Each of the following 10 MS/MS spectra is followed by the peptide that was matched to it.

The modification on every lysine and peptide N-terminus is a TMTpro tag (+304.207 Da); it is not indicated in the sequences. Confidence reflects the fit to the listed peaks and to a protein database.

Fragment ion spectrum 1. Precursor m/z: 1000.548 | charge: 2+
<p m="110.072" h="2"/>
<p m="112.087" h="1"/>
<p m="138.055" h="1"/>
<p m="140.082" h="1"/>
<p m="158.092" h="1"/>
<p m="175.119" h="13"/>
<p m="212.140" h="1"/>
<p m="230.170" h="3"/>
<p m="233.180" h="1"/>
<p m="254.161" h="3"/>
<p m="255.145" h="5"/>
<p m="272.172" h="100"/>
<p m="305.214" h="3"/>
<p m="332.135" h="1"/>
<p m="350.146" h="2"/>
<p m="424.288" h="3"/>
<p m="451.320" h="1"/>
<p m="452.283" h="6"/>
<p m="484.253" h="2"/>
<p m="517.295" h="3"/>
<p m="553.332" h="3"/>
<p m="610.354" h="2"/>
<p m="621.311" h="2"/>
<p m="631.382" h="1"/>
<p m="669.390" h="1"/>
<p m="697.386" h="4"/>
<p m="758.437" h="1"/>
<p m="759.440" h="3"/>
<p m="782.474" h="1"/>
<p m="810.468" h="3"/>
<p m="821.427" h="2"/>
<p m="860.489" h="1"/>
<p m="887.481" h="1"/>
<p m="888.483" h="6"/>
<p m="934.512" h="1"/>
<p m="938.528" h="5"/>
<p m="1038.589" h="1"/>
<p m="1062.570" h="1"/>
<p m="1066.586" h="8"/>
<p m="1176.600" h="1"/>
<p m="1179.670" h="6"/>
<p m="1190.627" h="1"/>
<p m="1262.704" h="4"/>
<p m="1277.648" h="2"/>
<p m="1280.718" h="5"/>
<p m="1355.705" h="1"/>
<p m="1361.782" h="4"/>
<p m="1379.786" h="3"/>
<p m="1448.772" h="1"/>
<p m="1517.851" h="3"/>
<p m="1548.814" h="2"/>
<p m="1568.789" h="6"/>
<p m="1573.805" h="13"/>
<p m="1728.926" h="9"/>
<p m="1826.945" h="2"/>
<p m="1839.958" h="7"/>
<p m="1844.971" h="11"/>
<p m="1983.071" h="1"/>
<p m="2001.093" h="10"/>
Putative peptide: FTGSLQQLTVHPDPR
Assignment confidence: firm, 99%
Taxon: Homo sapiens
Observed mass: 1999.081 Da
Order not shown by the fragments: P12-D13
Ion assignments:
m/z 175.119: y1 +R
m/z 272.172: y2 +P
m/z 484.253: y4 +PD
m/z 621.311: y5 +H
m/z 821.427: y7 +TV
m/z 934.512: y8 +L
m/z 1062.570: y9 +Q
m/z 1190.627: y10 +Q
m/z 1548.814: y14
m/z 452.283: b1 +F
m/z 553.332: b2 +T
m/z 610.354: b3 +G
m/z 697.386: b4 +S
m/z 810.468: b5 +L
m/z 938.528: b6 +Q
m/z 1066.586: b7 +Q
m/z 1179.670: b8 +L
m/z 1280.718: b9 +T
m/z 1379.786: b10 +V
m/z 1728.926: b13 +HPD
m/z 158.092: y1-NH3
m/z 254.161: y2-H2O
m/z 255.145: y2-NH3
m/z 1262.704: b9-H2O
m/z 1361.782: b10-H2O
m/z 424.288: a1
m/z 669.390: a4
m/z 782.474: a5
m/z 1038.589: a7
m/z 350.146: internal HPD
m/z 110.072: immonium H
m/z 112.087: immonium R-NH3
m/z 305.214: whole tag

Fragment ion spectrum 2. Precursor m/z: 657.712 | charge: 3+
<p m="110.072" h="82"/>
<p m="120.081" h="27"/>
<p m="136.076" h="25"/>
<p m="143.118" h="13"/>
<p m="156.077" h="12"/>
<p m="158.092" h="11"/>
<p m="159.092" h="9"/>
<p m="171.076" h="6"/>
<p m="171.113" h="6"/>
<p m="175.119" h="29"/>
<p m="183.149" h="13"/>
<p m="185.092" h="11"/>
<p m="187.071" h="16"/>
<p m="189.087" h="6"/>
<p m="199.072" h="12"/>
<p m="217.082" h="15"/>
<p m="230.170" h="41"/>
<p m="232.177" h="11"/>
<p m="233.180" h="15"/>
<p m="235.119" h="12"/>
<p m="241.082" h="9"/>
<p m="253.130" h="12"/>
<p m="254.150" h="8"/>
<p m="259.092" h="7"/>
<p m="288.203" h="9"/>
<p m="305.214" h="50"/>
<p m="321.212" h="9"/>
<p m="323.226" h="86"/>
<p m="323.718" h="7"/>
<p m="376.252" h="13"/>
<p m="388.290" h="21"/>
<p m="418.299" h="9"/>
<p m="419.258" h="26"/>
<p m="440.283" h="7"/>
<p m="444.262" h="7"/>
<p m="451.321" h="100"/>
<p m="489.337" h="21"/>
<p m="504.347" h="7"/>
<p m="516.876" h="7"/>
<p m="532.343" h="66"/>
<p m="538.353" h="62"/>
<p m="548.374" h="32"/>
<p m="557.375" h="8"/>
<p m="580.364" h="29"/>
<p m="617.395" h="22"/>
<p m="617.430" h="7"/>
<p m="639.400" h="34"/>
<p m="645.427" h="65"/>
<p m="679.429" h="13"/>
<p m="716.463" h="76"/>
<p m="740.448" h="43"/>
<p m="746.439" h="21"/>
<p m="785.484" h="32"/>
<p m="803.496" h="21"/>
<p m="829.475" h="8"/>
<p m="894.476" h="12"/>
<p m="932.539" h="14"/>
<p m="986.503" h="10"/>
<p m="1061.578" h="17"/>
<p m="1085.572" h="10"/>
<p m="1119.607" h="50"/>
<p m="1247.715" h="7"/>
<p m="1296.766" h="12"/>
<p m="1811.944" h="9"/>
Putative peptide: NLLASEEGITTSK
Assignment confidence: firm, 99%
Taxon: Homo sapiens
Observed mass: 1970.114 Da
Order not shown by the fragments: G8-I9
Ion assignments:
m/z 451.321: y1 +K
m/z 538.353: y2 +S
m/z 639.400: y3 +T
m/z 740.448: y4 +T
m/z 419.258: b1 +N
m/z 532.343: b2 +L
m/z 645.427: b3 +L
m/z 716.463: b4 +A
m/z 803.496: b5 +S
m/z 932.539: b6 +E
m/z 1061.578: b7 +E
m/z 785.484: b5-H2O
m/z 504.347: a2
m/z 617.430: a3
m/z 305.214: whole tag

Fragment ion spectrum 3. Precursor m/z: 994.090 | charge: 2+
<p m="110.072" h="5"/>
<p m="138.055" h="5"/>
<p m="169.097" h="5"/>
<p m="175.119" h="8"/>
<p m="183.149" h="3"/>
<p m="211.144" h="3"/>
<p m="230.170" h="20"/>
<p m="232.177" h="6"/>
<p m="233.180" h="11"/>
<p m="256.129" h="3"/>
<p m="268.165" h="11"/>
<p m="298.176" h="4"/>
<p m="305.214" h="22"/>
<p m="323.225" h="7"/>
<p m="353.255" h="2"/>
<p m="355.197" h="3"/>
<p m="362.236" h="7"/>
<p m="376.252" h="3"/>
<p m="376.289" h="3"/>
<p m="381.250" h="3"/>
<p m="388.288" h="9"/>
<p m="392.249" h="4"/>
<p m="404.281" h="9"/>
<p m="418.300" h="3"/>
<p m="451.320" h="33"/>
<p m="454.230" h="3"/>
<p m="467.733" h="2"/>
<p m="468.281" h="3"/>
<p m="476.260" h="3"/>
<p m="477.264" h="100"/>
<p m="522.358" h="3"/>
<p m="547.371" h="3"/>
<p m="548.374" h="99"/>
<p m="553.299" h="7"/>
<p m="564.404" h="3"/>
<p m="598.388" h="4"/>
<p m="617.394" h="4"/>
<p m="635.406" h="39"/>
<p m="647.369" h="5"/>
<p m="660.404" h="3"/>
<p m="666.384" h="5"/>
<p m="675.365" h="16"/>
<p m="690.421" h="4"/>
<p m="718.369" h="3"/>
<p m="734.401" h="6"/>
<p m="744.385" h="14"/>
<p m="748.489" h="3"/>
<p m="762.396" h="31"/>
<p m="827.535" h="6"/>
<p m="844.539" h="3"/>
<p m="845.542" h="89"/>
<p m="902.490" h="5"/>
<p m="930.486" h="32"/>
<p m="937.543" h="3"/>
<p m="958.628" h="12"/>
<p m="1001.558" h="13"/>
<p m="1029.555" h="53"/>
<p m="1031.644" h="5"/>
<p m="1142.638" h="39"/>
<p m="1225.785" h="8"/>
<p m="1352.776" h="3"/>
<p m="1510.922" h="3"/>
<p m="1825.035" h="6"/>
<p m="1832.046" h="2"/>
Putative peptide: GDPTSPAVIPLSPK
Assignment confidence: firm, 99%
Taxon: Homo sapiens
Observed mass: 1986.165 Da
Order not shown by the fragments: P3-T4, P6-A7
Ion assignments:
m/z 451.320: y1 +K
m/z 548.374: y2 +P
m/z 635.406: y3 +S
m/z 748.489: y4 +L
m/z 845.542: y5 +P
m/z 958.628: y6 +I
m/z 1225.785: y9 +PAV
m/z 1510.922: y12 +PTS
m/z 362.236: b1 +G
m/z 477.264: b2 +D
m/z 675.365: b4 +PT
m/z 762.396: b5 +S
m/z 930.486: b7 +PA
m/z 1029.555: b8 +V
m/z 1142.638: b9 +I
m/z 1352.776: b11 +PL
m/z 617.394: y3-H2O
m/z 827.535: y5-H2O
m/z 744.385: b5-H2O
m/z 647.369: a4
m/z 734.401: a5
m/z 902.490: a7
m/z 1001.558: a8
m/z 169.097: internal PA
m/z 183.149: internal IP-CO
m/z 211.144: internal IP
m/z 256.129: internal SPA
m/z 268.165: internal PAV
m/z 298.176: internal PLS
m/z 355.197: internal SPAV
m/z 381.250: internal PAVI
m/z 454.230: internal PTSPA
m/z 553.299: internal PTSPAV
m/z 305.214: whole tag

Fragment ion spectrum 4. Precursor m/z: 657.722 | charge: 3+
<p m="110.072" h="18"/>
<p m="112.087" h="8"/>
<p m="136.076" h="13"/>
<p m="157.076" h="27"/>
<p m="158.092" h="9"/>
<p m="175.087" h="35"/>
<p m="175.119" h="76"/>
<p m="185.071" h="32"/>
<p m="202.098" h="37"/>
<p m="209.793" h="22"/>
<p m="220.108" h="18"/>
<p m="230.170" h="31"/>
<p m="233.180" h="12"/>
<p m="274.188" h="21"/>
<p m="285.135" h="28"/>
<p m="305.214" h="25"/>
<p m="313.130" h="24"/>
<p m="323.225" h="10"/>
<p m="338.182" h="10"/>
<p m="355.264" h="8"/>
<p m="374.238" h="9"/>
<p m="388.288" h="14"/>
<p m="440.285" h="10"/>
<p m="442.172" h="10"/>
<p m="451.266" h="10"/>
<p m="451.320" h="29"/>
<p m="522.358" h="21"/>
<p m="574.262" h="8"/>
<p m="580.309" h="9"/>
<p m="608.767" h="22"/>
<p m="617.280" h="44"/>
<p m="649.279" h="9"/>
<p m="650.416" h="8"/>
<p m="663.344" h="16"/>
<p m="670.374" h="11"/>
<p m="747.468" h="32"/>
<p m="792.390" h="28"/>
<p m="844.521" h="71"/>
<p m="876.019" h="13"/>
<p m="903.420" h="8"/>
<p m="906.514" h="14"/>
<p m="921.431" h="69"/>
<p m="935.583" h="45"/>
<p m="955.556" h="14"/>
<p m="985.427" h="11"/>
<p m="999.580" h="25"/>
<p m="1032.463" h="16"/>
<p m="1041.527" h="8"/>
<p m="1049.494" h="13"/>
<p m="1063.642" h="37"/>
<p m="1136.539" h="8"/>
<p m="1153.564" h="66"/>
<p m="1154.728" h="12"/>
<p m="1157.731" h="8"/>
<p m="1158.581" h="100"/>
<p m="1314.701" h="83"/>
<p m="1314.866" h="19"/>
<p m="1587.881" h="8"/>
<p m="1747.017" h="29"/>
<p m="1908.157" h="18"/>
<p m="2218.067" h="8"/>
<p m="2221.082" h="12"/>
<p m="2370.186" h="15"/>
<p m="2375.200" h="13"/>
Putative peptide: KM[Oxidation]DQPPQAK
Assignment confidence: good, 90%
Taxon: Homo sapiens
Observed mass: 1970.144 Da
Order not shown by the fragments: K1-D3
Ion assignments:
m/z 451.320: y1 +K
m/z 522.358: y2 +A
m/z 650.416: y3 +Q
m/z 747.468: y4 +P
m/z 374.238: y4 2+
m/z 844.521: y5 +P
m/z 999.580: b3 +KM[Oxidation]D
m/z 955.556: y6-NH3
m/z 935.583: b3-CH4SO
m/z 1063.642: b4-CH4SO
m/z 305.214: whole tag

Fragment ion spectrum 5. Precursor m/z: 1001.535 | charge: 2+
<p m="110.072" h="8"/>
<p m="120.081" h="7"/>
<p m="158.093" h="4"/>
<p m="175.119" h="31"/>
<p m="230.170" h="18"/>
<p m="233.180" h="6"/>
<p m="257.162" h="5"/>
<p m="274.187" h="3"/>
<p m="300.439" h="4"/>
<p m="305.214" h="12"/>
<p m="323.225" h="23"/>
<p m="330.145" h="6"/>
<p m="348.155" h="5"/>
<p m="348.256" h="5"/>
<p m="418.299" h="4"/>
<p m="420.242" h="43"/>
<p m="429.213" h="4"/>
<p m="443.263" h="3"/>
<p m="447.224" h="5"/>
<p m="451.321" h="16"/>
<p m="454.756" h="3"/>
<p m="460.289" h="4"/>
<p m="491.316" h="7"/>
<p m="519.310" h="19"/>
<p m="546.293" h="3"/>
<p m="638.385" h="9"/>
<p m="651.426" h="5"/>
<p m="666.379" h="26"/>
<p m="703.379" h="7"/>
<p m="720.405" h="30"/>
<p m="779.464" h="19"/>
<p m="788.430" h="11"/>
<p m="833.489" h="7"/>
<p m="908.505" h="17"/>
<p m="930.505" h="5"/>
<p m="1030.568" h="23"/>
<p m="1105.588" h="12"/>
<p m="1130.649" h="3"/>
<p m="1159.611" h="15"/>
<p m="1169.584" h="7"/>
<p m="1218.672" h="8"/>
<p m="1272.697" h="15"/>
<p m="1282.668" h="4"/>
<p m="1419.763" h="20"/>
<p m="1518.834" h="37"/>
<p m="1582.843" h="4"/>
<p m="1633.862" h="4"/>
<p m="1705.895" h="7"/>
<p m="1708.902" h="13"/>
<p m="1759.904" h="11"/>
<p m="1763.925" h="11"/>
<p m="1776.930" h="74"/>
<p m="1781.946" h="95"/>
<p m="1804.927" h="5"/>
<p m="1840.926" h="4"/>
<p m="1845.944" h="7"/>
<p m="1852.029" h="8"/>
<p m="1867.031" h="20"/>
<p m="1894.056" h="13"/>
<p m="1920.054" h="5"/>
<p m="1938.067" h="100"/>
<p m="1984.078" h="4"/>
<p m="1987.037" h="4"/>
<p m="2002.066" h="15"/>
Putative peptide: DVFLEM[Oxidation]NIPYSVVR
Assignment confidence: firm, 99%
Taxon: Homo sapiens
Observed mass: 2001.055 Da
Order not shown by the fragments: M6-N7, P9-Y10, S11-V12
Ion assignments:
m/z 175.119: y1 +R
m/z 274.187: y2 +V
m/z 460.289: y4 +SV
m/z 720.405: y6 +PY
m/z 833.489: y7 +I
m/z 1582.843: y13
m/z 420.242: b1 +D
m/z 519.310: b2 +V
m/z 666.379: b3 +F
m/z 779.464: b4 +L
m/z 908.505: b5 +E
m/z 1169.584: b7 +M[Oxidation]N
m/z 1282.668: b8 +I
m/z 158.093: y1-NH3
m/z 257.162: y2-NH3
m/z 443.263: y4-NH3
m/z 703.379: y6-NH3
m/z 930.505: y8-NH3
m/z 1030.568: y9-CH4SO
m/z 1159.611: y10-CH4SO
m/z 1272.697: y11-CH4SO
m/z 1419.763: y12-CH4SO
m/z 1518.834: y13-CH4SO
m/z 1105.588: b7-CH4SO
m/z 1218.672: b8-CH4SO
m/z 491.316: a2
m/z 638.385: a3
m/z 2002.066: prec
m/z 330.145: internal PYS-H2O
m/z 348.155: internal PYS
m/z 447.224: internal PYSV
m/z 546.293: internal PYSVV
m/z 120.081: immonium F
m/z 305.214: whole tag

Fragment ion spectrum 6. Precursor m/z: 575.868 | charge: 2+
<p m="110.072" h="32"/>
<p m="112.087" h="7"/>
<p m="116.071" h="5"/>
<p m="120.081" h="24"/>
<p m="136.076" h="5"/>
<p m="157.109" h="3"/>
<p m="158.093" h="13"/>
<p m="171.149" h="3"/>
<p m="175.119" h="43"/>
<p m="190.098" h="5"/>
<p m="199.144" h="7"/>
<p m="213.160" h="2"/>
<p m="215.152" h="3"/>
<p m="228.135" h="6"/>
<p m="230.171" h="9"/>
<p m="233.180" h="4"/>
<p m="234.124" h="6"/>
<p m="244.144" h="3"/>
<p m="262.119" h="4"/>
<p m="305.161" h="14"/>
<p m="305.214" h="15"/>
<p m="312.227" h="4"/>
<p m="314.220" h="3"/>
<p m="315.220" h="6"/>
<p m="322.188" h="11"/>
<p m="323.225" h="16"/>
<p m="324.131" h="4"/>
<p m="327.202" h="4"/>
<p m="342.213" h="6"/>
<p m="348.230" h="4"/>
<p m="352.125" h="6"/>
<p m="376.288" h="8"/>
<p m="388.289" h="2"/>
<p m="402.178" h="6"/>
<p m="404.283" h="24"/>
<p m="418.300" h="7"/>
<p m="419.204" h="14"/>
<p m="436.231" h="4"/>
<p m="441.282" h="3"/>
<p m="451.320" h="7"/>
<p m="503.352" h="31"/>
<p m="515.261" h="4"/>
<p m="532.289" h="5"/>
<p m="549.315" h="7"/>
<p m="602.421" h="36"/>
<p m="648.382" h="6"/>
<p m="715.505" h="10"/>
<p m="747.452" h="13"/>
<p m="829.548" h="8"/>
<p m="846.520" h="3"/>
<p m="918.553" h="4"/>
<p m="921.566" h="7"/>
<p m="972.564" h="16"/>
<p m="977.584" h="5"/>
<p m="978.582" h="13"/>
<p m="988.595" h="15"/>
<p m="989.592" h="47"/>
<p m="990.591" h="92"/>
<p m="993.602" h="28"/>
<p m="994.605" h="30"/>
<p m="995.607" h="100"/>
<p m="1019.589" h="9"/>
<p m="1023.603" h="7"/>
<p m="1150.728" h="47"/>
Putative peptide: VVVLNFR
Assignment confidence: firm, 99%
Taxon: Homo sapiens
Observed mass: 1149.721 Da
Order not shown by the fragments: none
Ion assignments:
m/z 175.119: y1 +R
m/z 322.188: y2 +F
m/z 436.231: y3 +N
m/z 549.315: y4 +L
m/z 648.382: y5 +V
m/z 747.452: y6 +V
m/z 404.283: b1 +V
m/z 503.352: b2 +V
m/z 602.421: b3 +V
m/z 715.505: b4 +L
m/z 829.548: b5 +N
m/z 157.109: y1-H2O
m/z 158.093: y1-NH3
m/z 305.161: y2-NH3
m/z 419.204: y3-NH3
m/z 532.289: y4-NH3
m/z 376.288: a1
m/z 1150.728: prec
m/z 312.227: internal VVL
m/z 327.202: internal VLN
m/z 112.087: immonium R-NH3
m/z 120.081: immonium F
m/z 305.214: whole tag

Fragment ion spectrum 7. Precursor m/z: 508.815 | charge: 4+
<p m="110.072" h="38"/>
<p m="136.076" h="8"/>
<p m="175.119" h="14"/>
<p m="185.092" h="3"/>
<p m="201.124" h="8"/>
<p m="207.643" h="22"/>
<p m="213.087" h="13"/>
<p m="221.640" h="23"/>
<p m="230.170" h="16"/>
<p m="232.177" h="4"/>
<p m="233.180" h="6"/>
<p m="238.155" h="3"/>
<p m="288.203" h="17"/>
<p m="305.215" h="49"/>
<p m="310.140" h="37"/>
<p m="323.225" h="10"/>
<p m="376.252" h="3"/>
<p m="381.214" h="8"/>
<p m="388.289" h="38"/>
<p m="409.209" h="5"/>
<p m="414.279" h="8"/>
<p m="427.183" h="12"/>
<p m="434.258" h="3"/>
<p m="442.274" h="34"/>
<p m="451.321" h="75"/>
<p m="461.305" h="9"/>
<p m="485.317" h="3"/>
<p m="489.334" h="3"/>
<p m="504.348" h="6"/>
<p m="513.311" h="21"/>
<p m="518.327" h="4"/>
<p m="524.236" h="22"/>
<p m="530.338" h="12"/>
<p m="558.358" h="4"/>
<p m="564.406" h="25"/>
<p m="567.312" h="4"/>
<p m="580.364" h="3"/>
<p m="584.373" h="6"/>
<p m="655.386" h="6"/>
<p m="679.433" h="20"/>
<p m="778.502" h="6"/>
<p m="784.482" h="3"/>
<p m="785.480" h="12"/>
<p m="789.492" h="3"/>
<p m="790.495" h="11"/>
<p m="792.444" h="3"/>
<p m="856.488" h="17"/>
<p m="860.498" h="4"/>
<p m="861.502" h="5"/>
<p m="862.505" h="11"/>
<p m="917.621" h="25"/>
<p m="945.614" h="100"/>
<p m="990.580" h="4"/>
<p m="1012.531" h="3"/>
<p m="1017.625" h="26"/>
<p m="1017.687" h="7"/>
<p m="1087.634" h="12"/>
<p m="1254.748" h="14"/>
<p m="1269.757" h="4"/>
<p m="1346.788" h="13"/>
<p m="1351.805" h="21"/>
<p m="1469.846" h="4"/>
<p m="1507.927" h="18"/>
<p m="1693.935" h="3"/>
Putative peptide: HAKPPDVDLK
Assignment confidence: firm, 99%
Taxon: Homo sapiens
Observed mass: 2031.231 Da
Order not shown by the fragments: P5-D6
Ion assignments:
m/z 451.321: y1 +K
m/z 564.406: y2 +L
m/z 679.433: y3 +D
m/z 778.502: y4 +V
m/z 990.580: y6 +PD
m/z 1087.634: y7 +P
m/z 442.274: b1 +H
m/z 221.640: b1 2+
m/z 513.311: b2 +A
m/z 945.614: b3 +K
m/z 1254.748: b6 +PPD
m/z 414.279: a1
m/z 485.317: a2
m/z 917.621: a3
m/z 185.092: internal PD-CO
m/z 213.087: internal PD
m/z 310.140: internal PPD
m/z 409.209: internal PPDV
m/z 427.183: internal PDVD
m/z 504.348: internal AK
m/z 524.236: internal PPDVD
m/z 110.072: immonium H
m/z 305.215: whole tag

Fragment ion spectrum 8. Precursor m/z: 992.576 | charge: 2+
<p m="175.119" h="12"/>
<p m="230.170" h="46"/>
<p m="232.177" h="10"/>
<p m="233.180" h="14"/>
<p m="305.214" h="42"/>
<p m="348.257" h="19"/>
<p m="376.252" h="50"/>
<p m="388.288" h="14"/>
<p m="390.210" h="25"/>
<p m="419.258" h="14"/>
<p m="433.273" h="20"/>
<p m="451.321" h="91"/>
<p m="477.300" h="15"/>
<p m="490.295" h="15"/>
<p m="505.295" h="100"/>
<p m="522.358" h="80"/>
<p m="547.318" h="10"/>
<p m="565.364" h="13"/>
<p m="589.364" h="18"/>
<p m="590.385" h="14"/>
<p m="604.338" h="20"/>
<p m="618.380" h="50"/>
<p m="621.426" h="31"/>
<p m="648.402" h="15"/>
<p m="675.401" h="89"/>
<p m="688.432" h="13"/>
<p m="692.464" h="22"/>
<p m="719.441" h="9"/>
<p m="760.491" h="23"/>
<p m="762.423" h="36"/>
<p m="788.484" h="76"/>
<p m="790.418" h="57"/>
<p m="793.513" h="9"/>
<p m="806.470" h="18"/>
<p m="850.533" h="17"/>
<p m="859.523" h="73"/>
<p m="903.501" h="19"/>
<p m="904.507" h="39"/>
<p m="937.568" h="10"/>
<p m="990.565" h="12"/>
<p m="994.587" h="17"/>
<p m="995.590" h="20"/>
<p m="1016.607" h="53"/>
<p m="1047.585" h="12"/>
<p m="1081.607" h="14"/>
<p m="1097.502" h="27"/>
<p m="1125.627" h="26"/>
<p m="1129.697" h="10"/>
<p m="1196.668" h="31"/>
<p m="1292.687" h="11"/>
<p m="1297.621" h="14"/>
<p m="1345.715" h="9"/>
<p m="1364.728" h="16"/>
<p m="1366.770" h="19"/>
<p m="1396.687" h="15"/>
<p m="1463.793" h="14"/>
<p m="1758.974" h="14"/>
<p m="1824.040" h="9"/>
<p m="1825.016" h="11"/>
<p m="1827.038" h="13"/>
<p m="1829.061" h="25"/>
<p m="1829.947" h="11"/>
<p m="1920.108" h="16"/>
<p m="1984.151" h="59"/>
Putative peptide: AEIGIAMGSGTAVAK
Assignment confidence: firm, 99%
Observed mass: 1983.137 Da
Order not shown by the fragments: none
Ion assignments:
m/z 451.321: y1 +K
m/z 522.358: y2 +A
m/z 621.426: y3 +V
m/z 692.464: y4 +A
m/z 793.513: y5 +T
m/z 850.533: y6 +G
m/z 937.568: y7 +S
m/z 994.587: y8 +G
m/z 1125.627: y9 +M
m/z 1196.668: y10 +A
m/z 1366.770: y12 +GI
m/z 376.252: b1 +A
m/z 505.295: b2 +E
m/z 618.380: b3 +I
m/z 675.401: b4 +G
m/z 788.484: b5 +I
m/z 859.523: b6 +A
m/z 990.565: b7 +M
m/z 1047.585: b8 +G
m/z 1292.687: b11 +SGT
m/z 1345.715: b12-H2O
m/z 348.257: a1
m/z 477.300: a2
m/z 590.385: a3
m/z 760.491: a5
m/z 1984.151: prec
m/z 305.214: whole tag
m/z 995.590: y8 iso1

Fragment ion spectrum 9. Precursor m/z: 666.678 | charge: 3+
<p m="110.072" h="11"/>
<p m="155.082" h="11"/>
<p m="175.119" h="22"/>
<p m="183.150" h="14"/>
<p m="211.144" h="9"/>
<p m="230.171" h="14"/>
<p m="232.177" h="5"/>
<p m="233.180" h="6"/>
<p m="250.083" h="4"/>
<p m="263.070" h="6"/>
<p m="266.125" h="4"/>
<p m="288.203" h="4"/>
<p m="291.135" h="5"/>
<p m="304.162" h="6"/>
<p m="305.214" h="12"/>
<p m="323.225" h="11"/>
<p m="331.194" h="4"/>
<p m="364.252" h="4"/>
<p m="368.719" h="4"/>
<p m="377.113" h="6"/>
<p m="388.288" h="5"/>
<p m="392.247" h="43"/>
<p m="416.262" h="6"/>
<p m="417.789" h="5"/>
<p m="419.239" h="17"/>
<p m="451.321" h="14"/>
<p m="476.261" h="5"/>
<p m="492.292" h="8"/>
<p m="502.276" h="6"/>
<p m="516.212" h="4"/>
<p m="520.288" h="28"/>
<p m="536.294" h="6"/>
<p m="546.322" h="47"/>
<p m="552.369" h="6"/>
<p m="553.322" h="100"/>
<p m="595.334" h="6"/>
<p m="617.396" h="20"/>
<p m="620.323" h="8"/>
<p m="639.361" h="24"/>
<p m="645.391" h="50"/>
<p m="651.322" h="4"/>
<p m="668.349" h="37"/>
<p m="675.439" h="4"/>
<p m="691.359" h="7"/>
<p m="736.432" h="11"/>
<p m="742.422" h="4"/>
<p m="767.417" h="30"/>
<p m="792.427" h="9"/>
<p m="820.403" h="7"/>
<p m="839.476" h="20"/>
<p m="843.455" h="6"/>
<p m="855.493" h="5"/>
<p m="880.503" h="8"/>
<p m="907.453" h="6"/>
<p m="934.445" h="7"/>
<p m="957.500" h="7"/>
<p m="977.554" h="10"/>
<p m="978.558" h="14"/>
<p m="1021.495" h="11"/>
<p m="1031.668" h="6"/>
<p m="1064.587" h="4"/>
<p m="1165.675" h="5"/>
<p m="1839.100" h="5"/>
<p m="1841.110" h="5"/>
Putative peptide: DAEAENPGAPGSPLNVR
Assignment confidence: good, 90%
Taxon: Homo sapiens
Observed mass: 1997.012 Da
Order not shown by the fragments: D1-E3, P7-A9, G11-V16
Ion assignments:
m/z 175.119: y1 +R
m/z 742.422: y7
m/z 839.476: y8 +P
m/z 1064.587: y11 +PGA
m/z 620.323: b3 +DAE
m/z 691.359: b4 +A
m/z 820.403: b5 +E
m/z 934.445: b6 +N
m/z 392.247: a1
m/z 305.214: whole tag

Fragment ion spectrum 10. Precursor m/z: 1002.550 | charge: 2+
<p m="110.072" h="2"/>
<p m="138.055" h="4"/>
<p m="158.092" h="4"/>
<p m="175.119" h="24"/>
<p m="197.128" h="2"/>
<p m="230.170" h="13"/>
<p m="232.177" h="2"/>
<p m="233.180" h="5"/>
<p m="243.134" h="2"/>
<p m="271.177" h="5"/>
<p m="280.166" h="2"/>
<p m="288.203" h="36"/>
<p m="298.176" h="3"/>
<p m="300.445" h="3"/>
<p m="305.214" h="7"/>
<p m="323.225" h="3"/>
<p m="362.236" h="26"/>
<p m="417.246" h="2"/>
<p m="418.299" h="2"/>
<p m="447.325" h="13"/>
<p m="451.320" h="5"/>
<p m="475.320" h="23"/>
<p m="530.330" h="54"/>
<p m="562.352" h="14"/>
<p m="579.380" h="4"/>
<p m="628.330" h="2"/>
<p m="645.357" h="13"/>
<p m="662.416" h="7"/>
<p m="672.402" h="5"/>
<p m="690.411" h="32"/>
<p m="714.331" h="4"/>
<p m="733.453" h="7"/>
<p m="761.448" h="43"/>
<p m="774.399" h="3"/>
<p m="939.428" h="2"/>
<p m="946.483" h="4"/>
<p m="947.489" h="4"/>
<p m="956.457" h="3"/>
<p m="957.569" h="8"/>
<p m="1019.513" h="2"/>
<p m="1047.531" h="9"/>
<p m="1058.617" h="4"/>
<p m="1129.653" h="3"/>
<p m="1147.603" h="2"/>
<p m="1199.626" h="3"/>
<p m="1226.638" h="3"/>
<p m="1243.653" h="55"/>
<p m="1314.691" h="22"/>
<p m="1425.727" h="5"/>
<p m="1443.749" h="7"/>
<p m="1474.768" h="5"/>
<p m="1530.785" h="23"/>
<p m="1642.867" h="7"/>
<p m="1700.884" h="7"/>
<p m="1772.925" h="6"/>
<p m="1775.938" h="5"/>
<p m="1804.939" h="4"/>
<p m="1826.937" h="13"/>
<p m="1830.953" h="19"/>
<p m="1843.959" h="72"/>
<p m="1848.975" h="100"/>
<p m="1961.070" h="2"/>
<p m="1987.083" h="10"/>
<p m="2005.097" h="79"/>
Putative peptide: GISQAPVTATEDLEIR
Assignment confidence: firm, 99%
Taxon: Homo sapiens
Observed mass: 2003.085 Da
Order not shown by the fragments: P6-V7
Ion assignments:
m/z 175.119: y1 +R
m/z 288.203: y2 +I
m/z 417.246: y3 +E
m/z 530.330: y4 +L
m/z 645.357: y5 +D
m/z 774.399: y6 +E
m/z 946.483: y8 +AT
m/z 1047.531: y9 +T
m/z 1243.653: y11 +PV
m/z 1314.691: y12 +A
m/z 1642.867: y15 +ISQ
m/z 362.236: b1 +G
m/z 475.320: b2 +I
m/z 562.352: b3 +S
m/z 690.411: b4 +Q
m/z 761.448: b5 +A
m/z 957.569: b7 +PV
m/z 1058.617: b8 +T
m/z 1129.653: b9 +A
m/z 1474.768: b12 +TED
m/z 158.092: y1-NH3
m/z 271.177: y2-NH3
m/z 628.330: y5-NH3
m/z 1226.638: y11-NH3
m/z 1425.727: y13-NH3
m/z 672.402: b4-H2O
m/z 447.325: a2
m/z 662.416: a4
m/z 733.453: a5
m/z 197.128: internal PV
m/z 243.134: internal LE
m/z 280.166: internal PVT-H2O
m/z 298.176: internal PVT
m/z 305.214: whole tag
m/z 947.489: y8 iso1

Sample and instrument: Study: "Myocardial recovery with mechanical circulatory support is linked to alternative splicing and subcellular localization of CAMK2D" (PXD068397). Species sampled: Homo sapiens. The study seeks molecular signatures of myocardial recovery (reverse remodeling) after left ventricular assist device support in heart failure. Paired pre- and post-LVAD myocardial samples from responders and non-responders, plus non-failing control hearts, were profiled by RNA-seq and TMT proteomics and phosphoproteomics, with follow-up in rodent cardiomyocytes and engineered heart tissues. Digestion: trypsin. Which instrument? Q Exactive HF-X. Where isotope peaks gave a fragment's charge, it was converted to its singly charged m/z.